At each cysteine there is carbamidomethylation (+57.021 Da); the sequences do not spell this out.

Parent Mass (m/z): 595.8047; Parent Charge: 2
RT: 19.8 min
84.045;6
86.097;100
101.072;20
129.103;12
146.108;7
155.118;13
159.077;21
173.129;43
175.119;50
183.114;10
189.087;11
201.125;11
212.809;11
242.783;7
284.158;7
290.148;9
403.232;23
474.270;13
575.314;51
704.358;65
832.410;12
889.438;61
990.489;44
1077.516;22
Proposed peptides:
1. LSTGQETALDR | 0.99
PTMs: none | Theoretical neutral mass: 1189.5939 Da | Mass error: +0.8 ppm | Intensity explained: 92% | Protein match: FHA domain-containing protein (MLI01_16200, A0A4Y4B4H0) | Protein positions: 303-313 | Measured neutral mass: 1189.595 Da
Fragment matches:
* 84.045 = immonium E-H2O
* 86.097 = immonium L/I
* 101.072 = immonium Q
* 159.077 = int(TG)
* 173.129 = a2
* 175.119 = y1
* 183.114 = b2-H2O
* 189.087 = int(ST)
* 201.125 = b2
* 284.158 = b3-H2O
* 290.148 = y2
* 403.232 = y3
* 474.270 = y4
* 575.314 = y5
* 704.358 = y6
* 832.410 = y7
* 889.438 = y8
* 990.489 = y9
* 1077.516 = y10

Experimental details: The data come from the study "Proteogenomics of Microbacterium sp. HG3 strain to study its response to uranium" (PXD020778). In terms of species, the sample is from Microbacterium sp. Conditions of this sample: strain: HG3. Enzyme: trypsin. Analysis was carried out on Q Exactive HF.